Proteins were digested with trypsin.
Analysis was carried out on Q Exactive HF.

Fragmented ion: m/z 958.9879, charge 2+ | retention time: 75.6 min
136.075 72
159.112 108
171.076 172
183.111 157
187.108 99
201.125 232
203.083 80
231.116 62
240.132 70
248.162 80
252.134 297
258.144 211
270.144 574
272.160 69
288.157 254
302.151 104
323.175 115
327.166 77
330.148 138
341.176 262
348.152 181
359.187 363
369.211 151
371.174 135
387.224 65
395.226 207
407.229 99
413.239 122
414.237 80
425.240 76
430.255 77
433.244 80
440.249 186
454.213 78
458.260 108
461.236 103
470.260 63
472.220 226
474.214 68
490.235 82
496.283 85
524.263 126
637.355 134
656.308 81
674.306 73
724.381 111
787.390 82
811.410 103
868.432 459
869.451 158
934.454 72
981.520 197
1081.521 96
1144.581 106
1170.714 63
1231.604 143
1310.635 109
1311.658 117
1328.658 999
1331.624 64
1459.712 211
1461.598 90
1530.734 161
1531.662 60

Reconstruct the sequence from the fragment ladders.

Given a precursor m/z of 958.9879 and a charge of 2+, the neutral mass equals 1915.961 Da.

The y ladder begins at 19.018 (water plus a proton) and is read from the C-terminus:
y2 248.162: +229.144 = a mass that would fit K + T
y3 395.226: +147.064 = F
y4 524.263: +129.037 = E
y5 637.355: +113.092 = L/I
y6 724.381: +87.026 = S
y7 811.410: +87.029 = S
y8 868.432: +57.022 = G
y9 981.520: +113.088 = L/I
y10 1144.581: +163.061 = Y
y11 1231.604: +87.023 = S
y12 1328.658: +97.054 = P
y13 1459.712: +131.054 = M
y14 1530.734: +71.022 = A
MH+ exceeds the last y ion by 386.23, corresponding to a gap that this step does not resolve

b ladder as read from the N-terminus, with a proton (1.007) as the base:
b2 201.125: +200.118 = a mass that would fit L/I + S, or T + V
b3 288.157: +87.032 = S
b4 387.224: +99.067 = V
b5 458.260: +71.036 = A

That gives [gap 200.118]SVAMPSYLGSSLEF[gap 229.144]; these steps do not settle the rest. L is written for L/I.

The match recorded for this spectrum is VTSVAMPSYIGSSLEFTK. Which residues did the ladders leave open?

200.118 = VT (calculated 200.116)
229.144 = TK (calculated 229.143)
Total: 1915.960 Da calculated, 1915.961 Da from the precursor.

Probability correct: 0.99
Identified fragments: immonium Y (136.075) | internal SV-CO (159.112) | b2-H2O (183.111) | internal SV (187.108) | b2 (201.125) | internal AM (203.083) | internal SVA-H2O (240.132) | y2 (248.162) | internal SVA (258.144) | b3-H2O (270.144) | b3 (288.157) | internal VAM (302.151) | internal PSY (348.152) | internal TSVA (359.187) | b4-H2O (369.211) | b4 (387.224) | y3 (395.226) | b5-H2O (440.249) | b5 (458.260) | internal PSYI (461.236) | y4 (524.263) | y5 (637.355) | y6 (724.381) | y7 (811.410) | y8 (868.432) | y9 (981.520) | y10 (1144.581) | y11 (1231.604) | y12-H2O (1310.635) | y12-NH3 (1311.658) | y12 (1328.658) | y13 (1459.712) | y14 (1530.734)